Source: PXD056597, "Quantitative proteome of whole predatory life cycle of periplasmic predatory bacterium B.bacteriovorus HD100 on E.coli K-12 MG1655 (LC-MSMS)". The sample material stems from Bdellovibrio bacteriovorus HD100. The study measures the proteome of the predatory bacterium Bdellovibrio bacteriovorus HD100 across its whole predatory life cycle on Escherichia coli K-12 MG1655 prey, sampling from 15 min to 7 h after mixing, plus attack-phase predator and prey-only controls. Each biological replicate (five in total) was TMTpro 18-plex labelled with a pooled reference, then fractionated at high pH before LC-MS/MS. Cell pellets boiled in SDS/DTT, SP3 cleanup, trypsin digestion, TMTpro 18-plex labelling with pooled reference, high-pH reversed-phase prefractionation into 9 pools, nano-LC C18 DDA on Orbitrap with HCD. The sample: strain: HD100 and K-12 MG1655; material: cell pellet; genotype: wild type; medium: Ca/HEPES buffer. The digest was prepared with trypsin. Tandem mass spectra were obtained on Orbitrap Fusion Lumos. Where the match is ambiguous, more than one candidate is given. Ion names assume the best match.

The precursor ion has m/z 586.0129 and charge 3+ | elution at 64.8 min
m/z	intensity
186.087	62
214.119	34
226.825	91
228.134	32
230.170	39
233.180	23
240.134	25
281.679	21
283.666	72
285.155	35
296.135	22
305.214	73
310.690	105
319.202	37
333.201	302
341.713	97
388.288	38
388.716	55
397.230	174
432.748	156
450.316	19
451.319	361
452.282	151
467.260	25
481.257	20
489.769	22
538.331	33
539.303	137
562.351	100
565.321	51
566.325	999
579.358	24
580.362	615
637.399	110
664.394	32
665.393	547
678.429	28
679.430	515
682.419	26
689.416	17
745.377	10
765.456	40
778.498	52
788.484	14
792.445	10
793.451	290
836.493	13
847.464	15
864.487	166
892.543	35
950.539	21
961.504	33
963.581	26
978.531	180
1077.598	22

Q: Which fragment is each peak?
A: {"y1 +K(tmtpro)": 451.319, "y2 +E": 580.362, "y3 +V": 679.430, "y4 +V": 778.498, "y5 +N": 892.543, "y6 +A": 963.581, "b1 +(tmtpro)-F": 452.282, "b2 +N": 566.325, "b3 +V": 665.393, "b4 +Q": 793.451, "b5 +A": 864.487, "b6 +N": 978.531, "b7 +V": 1077.598, "y2-18": 562.351, "y2-18(2+)": 281.679, "b5-17": 847.464, "b6-17": 961.504, "a2": 538.331, "a3": 637.399, "a4": 765.456, "a5": 836.493, "a6": 950.539, "int. AN": 186.087, "int. NV": 214.119, "int. VQ": 228.134, "int. ANV": 285.155, "cleaved tag": 305.214}

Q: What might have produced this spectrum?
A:
1. (tmtpro)-FNVQANVVEK(tmtpro) | 99%

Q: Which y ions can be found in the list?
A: y1, y2, y3, y4, y5 and y6.

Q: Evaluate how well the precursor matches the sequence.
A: The m/z calculates to 586.0131, so the error is -0.4 ppm.

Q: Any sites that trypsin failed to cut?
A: None were missed.